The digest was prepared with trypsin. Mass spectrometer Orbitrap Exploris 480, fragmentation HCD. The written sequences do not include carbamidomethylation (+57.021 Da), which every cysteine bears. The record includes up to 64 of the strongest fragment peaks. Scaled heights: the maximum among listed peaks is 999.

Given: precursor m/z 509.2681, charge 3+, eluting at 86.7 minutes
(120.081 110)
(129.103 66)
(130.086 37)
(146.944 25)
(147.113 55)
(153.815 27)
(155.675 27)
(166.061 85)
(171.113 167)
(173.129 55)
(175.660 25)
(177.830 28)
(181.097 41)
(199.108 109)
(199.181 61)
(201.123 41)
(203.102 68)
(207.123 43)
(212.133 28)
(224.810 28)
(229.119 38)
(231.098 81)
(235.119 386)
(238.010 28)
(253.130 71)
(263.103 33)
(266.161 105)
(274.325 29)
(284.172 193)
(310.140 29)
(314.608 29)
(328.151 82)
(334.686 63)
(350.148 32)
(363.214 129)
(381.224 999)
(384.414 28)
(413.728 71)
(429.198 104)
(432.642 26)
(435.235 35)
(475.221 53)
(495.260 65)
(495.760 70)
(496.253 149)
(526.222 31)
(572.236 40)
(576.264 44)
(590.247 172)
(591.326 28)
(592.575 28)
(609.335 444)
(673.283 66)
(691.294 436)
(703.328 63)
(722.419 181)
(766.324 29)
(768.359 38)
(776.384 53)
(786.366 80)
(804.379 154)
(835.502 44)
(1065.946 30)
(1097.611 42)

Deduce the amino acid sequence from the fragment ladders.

The precursor m/z of 509.2681 at charge 3+ translates to a neutral mass of 1524.782 Da.

y ions in order from the C-terminus, measured from water plus a proton (19.018):
y1 147.113: +128.095 = K
y2 284.172: +137.059 = H
y3 381.224: +97.052 = P
y4 496.253: +115.029 = D
y5 609.335: +113.082 = L/I
y6 722.419: +113.084 = L/I
y7 835.502: +113.083 = L/I
y9 1097.611: +262.109 = possibly D + F (order not shown)
From the last y ion to the intact peptide (MH+): 428.18 = an unread stretch

b series read N-terminus first; origin at a proton (1.007):
b2 199.108: +198.101 = possibly P + T (order not shown)
b4 429.198: +230.090 = possibly E + T, or M + V (order not shown)
b5 576.264: +147.066 = F
b6 691.294: +115.030 = D
b7 804.379: +113.085 = L/I

Combined: {198.101}{230.090}FDLLLDPHK. These steps give only the mass of each gap. Mass does not tell L from I, so L stands for either.

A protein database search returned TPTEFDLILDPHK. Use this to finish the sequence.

The gap of 198.101 is TP, calculated 198.100.
The gap of 230.090 is TE, calculated 230.090.
Whole peptide: calculated 1524.782 Da, measured 1524.782.

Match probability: 0.95
Identified fragments:
147.113 y1
284.172 y2
381.224 y3
496.253 y4
609.335 y5
722.419 y6
835.502 y7
1097.611 y9
199.108 b2
429.198 b4
576.264 b5
691.294 b6
804.379 b7
129.103 y1-18
130.086 y1-17
266.161 y2-18
363.214 y3-18
591.326 y5-18
181.097 b2-18
673.283 b6-18
786.366 b7-18
171.113 a2
776.384 a7
201.123 DL-28 internal
203.102 TE-28 internal
207.123 PH-28 internal
229.119 DL internal
231.098 TE internal
235.119 PH internal
263.103 FD internal
310.140 PTE-18 internal
328.151 PTE internal
350.148 DPH internal
475.221 PTEF internal
590.247 PTEFD internal
703.328 PTEFDL internal
120.081 imm(F)